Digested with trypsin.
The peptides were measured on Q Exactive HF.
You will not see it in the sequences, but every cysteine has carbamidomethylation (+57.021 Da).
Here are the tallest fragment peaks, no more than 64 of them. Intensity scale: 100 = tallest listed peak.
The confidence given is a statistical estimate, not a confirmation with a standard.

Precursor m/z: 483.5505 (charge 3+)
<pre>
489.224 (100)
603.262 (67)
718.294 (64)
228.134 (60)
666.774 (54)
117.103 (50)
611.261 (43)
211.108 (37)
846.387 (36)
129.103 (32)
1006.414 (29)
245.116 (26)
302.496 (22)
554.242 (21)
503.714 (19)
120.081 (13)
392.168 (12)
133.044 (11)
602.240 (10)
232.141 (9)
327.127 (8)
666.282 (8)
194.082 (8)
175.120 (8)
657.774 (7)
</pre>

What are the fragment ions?
y1	175.120
y2	232.141
y3	392.168
y4	489.224
y4^2+	245.116
y6	718.294
y8	1006.414
y8^2+	503.714
y9^2+	554.242
y10^2+	611.261
b2	228.134
b5	603.262
b7	846.387
y11-H2O^2+	666.282
y11-NH3^2+	666.774
b2-NH3	211.108
C(cam) immonium	133.044

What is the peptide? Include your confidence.
VQNTCKDNPCGR
Conf.: secure, 99%
Other candidates: none close

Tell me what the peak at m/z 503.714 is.
The peak at m/z 503.714 is y8^2+: the last 8 residues (CKDNPCGR), charge 2+.

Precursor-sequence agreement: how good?
The calculated m/z equals 483.5505; accordingly, the error equals 0.0 ppm.